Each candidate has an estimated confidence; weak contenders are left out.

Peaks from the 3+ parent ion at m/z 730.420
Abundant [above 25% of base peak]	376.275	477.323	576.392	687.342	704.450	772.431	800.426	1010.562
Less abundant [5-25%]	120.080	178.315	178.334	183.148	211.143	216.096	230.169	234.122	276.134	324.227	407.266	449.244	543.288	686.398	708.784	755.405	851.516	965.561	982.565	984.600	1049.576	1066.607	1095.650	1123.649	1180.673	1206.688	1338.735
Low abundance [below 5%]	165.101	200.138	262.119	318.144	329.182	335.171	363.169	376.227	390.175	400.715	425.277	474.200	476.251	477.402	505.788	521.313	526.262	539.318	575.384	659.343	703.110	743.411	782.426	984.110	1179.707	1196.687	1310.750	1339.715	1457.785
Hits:
* RTAVDSGIPLLTNFQVTK[TMT6plex] - firm
Modifications: a TMT 6/10/11-plex tag on K18 | Molecular formula: C95[13C]4H166N25[15N]O29 | Calculated mass: 2188.2419 Da | Explained intensity: 86% | Bond coverage: 13 of 17 | Protein's organism: Homo sapiens | Neutral mass: 2188.238 Da | Residues whose order the peaks leave open: R1-A3, V4-D5, S6-G7
Matched peaks: y1 376.28, y2 477.32, y3 576.39, y4 704.45, y5 851.52, y6 965.56, y7 1066.61, b3++ 165.10, b5 543.29, b7 687.34, b8 800.43, b8++ 400.72, b9++ 449.24, b10 1010.56, b10++ 505.79, b11 1123.65, b13 1338.74, b14++ 743.41, y7-NH3 1049.58, b5-NH3 526.26, b7-H2O++ 335.17, b12-H2O 1206.69, a7 659.34, a8 772.43, a10 982.57, a11 1095.65, a13 1310.75, int IP-CO 183.15, int IP 211.14, int TN 216.10, int NF-CO 234.12, int NF 262.12, int FQ 276.13, int IPL 324.23, int LTN 329.18, int TNF 363.17, int NFQ 390.18, int PLLT 425.28, int LTNF 476.25, int PLLTN 539.32, imm F 120.08, cleaved tag 230.17

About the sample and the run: The sample originates from Homo sapiens. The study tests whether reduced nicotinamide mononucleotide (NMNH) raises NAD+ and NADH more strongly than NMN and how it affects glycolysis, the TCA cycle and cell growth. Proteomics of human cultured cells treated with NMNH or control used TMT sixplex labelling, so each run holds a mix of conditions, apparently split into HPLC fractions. Experimental condition: material: cultured cells. Proteolysis: trypsin. Acquisition details: instrument Orbitrap Fusion Lumos, fragmentation HCD.